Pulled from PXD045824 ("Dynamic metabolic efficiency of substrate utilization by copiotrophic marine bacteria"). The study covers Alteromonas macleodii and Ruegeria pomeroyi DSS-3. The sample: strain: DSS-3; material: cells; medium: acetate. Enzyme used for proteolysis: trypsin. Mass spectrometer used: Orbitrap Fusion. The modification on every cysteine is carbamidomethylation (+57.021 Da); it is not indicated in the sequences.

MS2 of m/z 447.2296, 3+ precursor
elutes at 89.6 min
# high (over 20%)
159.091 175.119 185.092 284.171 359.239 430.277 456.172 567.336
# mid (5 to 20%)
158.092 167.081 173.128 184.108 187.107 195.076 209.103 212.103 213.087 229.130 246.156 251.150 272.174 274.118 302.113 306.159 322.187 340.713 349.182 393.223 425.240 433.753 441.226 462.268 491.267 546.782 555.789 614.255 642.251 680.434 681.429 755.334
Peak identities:
175.119 → y1 +R
246.156 → y2 +A
359.239 → y3 +I
430.277 → y4 +A
567.336 → y5 +H
284.171 → y5 2+
340.713 → y6 2+ +L
433.753 → y7 2+ +W
491.267 → y8 2+ +D
555.789 → y9 2+ +E
158.092 → y1-NH3
229.130 → y2-NH3
425.240 → y7-NH3 2+
546.782 → y9-H2O 2+
212.103 → b2-H2O
213.087 → b2-NH3
456.172 → b4-H2O
642.251 → b5-H2O
755.334 → b6-H2O
441.226 → precursor-H2O 3+
209.103 → internal-HA
251.150 → internal-LH
274.118 → internal-DW-CO
302.113 → internal-DW
322.187 → internal-LHA
393.223 → internal-HAIA
159.091 → immonium W
Rank 1: QTEDWLHAIAR 99%
Chemical formula: C59H90N18O18 | Calculated mass: 1338.6680 Da | Precursor mass error: -0.8 ppm | From protein: Vitamin B12-dependent ribonucleotide reductase (SPO3194, Q5LNK9) | Position in protein: 366-376 | Taxon: Ruegeria pomeroyi